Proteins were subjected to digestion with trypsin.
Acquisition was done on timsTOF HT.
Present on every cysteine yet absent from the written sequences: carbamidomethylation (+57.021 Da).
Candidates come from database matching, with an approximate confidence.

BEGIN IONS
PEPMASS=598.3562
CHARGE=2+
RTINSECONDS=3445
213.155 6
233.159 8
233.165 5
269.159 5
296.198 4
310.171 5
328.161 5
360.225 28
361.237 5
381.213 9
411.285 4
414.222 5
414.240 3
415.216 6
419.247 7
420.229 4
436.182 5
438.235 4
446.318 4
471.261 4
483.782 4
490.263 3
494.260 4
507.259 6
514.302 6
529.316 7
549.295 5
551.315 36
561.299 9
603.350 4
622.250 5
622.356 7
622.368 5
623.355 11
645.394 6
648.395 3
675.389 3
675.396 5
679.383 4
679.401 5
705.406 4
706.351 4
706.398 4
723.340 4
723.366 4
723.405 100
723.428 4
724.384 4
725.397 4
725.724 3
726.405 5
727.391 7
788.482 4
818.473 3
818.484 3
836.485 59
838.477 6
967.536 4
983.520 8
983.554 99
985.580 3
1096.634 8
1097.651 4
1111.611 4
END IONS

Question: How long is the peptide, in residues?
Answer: It has 11 residues.

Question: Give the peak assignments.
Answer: {"y2": 310.171, "b3": 360.225, "y3": 381.213, "y4": 438.235, "y5": 551.315, "y6": 622.356, "b6": 645.394, "y7": 723.405, "y8-H2O": 818.473, "y8": 836.485, "y9": 983.554, "y10": 1096.634}

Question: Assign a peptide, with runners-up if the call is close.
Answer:
#1 VLFLTALGAYK - 0.99

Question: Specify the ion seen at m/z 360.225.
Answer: Identity of m/z 360.225: b3 - the first 3 residues (VLF), charge 1+.

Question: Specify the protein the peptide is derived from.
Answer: Aminopeptidase (NEF87_003171, A0ABY6HTP2), residues 706 to 716.

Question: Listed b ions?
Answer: b3 and b6.

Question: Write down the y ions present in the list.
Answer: y2, y3, y4, y5, y6, y7, y8, y9 and y10.